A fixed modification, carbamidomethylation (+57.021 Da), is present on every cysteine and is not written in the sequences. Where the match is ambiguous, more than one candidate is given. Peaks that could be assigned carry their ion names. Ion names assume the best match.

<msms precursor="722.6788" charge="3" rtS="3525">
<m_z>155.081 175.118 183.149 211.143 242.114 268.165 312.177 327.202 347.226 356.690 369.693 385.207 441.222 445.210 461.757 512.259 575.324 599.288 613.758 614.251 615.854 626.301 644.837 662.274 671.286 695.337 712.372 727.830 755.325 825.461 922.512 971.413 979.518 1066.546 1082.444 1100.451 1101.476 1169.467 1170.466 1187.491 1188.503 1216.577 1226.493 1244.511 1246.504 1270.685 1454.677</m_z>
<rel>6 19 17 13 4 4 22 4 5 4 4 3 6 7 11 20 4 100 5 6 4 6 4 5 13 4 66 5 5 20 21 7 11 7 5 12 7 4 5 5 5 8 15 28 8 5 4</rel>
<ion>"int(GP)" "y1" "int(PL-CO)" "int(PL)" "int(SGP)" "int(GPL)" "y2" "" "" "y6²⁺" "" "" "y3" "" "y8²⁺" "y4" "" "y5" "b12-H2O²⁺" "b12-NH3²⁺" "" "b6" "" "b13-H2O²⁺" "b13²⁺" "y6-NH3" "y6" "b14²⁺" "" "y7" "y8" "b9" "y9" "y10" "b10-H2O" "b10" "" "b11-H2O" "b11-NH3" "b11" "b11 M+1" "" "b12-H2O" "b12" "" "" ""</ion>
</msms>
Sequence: LGNGFHEDTESGPLISAEHR
Estimated probability: 99%
Molecular formula: C92H140N28O33; Precursor error: +0.4 ppm; Explained intensity: 87%; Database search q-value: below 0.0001; From protein: Betaine-aldehyde dehydrogenase (BATR1942_13345, A0ABM5M0A5); Protein positions: 312-331; Neutral mass: 2165.015 Da; Order not fixed by the main ion series: L1-H6, E7-T9

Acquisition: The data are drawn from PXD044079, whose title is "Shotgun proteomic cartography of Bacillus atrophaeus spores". Species sampled: Bacillus atrophaeus ATCC 9372. Conditions of this sample: strain: ATCC 9372; material: spores; extract: SDS-PAGE single band, trypsin digest. The sample was digested using trypsin. Data acquired on Q Exactive HF.